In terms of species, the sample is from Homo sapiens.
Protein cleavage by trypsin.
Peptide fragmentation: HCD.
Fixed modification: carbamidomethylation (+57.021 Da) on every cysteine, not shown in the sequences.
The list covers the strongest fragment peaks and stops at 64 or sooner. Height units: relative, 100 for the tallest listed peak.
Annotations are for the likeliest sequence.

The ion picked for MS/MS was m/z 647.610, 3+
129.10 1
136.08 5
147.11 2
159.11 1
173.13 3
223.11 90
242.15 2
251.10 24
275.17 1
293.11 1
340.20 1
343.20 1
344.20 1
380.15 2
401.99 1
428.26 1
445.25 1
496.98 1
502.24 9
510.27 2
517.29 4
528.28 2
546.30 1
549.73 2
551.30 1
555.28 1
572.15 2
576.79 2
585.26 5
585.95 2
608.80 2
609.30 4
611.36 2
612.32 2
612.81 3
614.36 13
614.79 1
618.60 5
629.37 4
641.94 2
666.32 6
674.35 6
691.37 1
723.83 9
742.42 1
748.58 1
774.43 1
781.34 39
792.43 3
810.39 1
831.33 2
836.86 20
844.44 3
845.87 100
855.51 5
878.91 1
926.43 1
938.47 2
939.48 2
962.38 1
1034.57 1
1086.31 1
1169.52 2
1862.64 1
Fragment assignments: y1 +K (147.11); y2 +Q (275.17); y5 +PNK (614.36); y6 +Q (742.42); y7 +L (855.51); y7^2+ (428.26); y9^2+ +MD (551.30); y10^2+ +D (608.80); y11^2+ +D (666.32); y12^2+ +D (723.83); y13^2+ +D (781.34); y14^2+ +E (845.87); y15^3+ +Y (618.60); b2 +SY (251.10); b3 +E (380.15); b9 (1086.31); y1-H2O (129.10); y14-H2O^2+ (836.86); a2 (223.11); prec-NH3^3+ (641.94); internal LQ (242.15); internal YE (293.11); internal PNK (340.20); Imm-Y (136.08)
Possible sequences:
1. SYEDDDDMDLQPNKQK (confidence 0.99)
Formula: C79H121N21O34S
Theoretical neutral mass: 1939.8106 Da
Share of listed intensity explained: 79%
Protein match: Mini-chromosome maintenance complex-binding protein (MCMBP, Q9BTE3)
Location: 167-182
Precursor neutral mass: 1939.808 Da
Residues whose order the peaks leave open: M8-D9, P12-K14